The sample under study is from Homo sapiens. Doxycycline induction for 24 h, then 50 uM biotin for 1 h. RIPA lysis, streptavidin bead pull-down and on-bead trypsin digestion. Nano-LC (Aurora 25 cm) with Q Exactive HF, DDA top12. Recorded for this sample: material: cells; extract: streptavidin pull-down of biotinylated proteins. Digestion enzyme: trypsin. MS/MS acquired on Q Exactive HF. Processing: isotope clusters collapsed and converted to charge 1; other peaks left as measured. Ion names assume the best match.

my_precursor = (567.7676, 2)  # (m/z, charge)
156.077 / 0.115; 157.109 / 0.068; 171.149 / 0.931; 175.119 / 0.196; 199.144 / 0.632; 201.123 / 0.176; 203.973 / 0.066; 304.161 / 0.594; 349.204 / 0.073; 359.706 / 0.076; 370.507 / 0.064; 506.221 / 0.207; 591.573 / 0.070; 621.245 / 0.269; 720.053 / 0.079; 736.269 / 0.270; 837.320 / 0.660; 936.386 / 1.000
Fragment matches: 175.119 (y1); 304.161 (y2); 506.221 (y4); 621.245 (y5); 736.269 (y6); 837.320 (y7); 936.386 (y8); 199.144 (b2); 157.109 (y1-18); 171.149 (a2); 201.123 (int VT)
Best candidate: VVVTDDSDER (confidence 0.99)
Mods: none; Precursor error: +0.5 ppm; Matched intensity: 90%; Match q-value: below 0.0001; Precursor neutral mass: 1133.521 Da